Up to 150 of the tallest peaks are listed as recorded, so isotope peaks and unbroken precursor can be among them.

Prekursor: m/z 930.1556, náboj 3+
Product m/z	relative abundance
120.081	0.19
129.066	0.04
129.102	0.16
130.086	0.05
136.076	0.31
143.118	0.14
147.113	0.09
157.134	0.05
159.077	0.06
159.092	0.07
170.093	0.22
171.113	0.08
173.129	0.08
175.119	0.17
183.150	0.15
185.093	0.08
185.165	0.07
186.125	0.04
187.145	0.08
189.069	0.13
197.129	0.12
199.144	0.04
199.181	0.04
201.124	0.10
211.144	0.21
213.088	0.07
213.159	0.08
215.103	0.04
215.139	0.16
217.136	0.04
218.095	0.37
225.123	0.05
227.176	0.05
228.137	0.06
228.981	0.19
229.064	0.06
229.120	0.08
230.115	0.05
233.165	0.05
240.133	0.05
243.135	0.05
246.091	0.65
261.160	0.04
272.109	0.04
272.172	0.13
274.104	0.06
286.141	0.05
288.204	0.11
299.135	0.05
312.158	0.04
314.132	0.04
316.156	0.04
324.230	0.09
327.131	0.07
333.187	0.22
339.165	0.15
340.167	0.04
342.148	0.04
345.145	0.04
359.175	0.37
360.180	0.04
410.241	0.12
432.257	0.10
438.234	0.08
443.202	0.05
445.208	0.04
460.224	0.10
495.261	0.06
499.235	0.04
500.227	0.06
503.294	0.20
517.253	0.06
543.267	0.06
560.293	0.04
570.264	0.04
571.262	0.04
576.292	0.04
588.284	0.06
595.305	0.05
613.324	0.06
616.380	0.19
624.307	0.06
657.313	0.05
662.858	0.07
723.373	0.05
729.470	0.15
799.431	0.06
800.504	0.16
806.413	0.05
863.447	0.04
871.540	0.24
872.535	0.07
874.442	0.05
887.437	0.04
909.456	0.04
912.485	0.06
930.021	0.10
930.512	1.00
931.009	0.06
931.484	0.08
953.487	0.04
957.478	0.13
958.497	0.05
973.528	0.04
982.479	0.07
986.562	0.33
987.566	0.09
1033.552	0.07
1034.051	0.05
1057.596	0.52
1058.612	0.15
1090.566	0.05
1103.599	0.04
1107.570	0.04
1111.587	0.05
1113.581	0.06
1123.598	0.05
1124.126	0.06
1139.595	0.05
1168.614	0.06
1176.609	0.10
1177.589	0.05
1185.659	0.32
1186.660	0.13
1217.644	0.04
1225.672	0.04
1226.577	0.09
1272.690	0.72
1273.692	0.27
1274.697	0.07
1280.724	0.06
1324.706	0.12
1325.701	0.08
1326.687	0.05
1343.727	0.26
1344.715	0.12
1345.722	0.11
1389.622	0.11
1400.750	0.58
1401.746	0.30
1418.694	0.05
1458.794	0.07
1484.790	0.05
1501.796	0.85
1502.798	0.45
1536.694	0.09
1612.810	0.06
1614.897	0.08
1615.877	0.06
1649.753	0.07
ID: (pyro)-QINVGEVLEVLATDPAAKPDIEAWAR
ID confidence: 0.90
Molecular formula: C125H198N32O40
Calculated mass: 2787.4443 Da
Intensity explained: 9%
Bond coverage: 11 of 25
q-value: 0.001
Measured neutral mass: 2787.445 Da
Peak annotations:
m/z 159.092: Imm-W
m/z 175.119: y1
m/z 197.129: a2
m/z 225.123: b2
m/z 339.165: b3
m/z 340.167: b3 iso1
m/z 410.241: a4
m/z 438.234: b4
m/z 495.261: b5
m/z 624.307: b6
m/z 662.858: y12++
m/z 723.373: b7
m/z 806.413: y15++
m/z 912.485: y17++
m/z 957.478: y8
m/z 1033.552: y19++
m/z 1034.051: y19++ iso1
m/z 1139.595: y10-NH3
m/z 1225.672: y23++
m/z 1324.706: y12
m/z 1325.701: y12 iso1
Further peaks fit a co-eluting peptide: NMITGASQADAAILAVSAR/2 at m/z 930.49, with b2 246.091, y3 333.187, b3 359.175, y4 432.257, b4 460.224, y5 503.294, b6 588.284, y6 616.380, y8 800.504, y9 871.540, y10 986.562, y11 1057.596, y12 1185.659, y13 1272.690, y14 1343.727, y15 1400.750, y16 1501.796

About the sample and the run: Sample conditions: organism: Metallosphaera javensis; material: whole cells; treatment: none (host monoculture). Digestion was done with trypsin. Acquisition: HCD on Orbitrap Exploris 480.